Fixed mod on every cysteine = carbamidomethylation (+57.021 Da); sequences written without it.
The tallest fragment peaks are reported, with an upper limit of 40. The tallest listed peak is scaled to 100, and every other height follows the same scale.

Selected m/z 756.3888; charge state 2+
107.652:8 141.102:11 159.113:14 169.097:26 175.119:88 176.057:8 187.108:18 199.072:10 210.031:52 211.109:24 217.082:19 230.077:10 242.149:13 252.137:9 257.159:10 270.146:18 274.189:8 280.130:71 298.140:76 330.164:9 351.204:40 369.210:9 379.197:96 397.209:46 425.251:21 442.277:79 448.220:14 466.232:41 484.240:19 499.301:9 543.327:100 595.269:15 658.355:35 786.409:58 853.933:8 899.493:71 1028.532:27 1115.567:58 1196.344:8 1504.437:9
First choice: IN[Ammonia-loss]SVSELQDTPAVR (likely)
Precursor neutral mass: 1510.763 Da
Marked peaks:
mz,ion
543.327,y5
379.197,b4-H2O
175.119,y1
442.277,y4
298.140,b3
280.130,b3-H2O
899.493,y8
786.409,y7
1115.567,y10
397.209,b4
466.232,b5-H2O
658.355,y6
1028.532,y9
169.097,PA internal
211.109,b2
425.251,y4-NH3
484.240,b5
217.082,SE internal
187.108,SV internal
270.146,a3
595.269,b6-H2O
159.113,SV-CO internal
242.149,LQ internal
141.102,PA-CO internal
199.072,SE-H2O internal
257.159,y2-NH3
330.164,SEL internal
369.210,a4
274.189,y2

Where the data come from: Source species: Cupriavidus necator H16. Sample details: strain: Re2058/pCB113 (derived from H16); material: promoter pull-down eluate from crude protein extract; medium: mineral salts medium with canola oil and urea; treatment: promoter DNA pull-down. Protein digestion was performed with trypsin. Analysis was carried out on Q Exactive HF. The peak lists were processed by MaxQuant, which moves fragments of known charge to their 1+ m/z.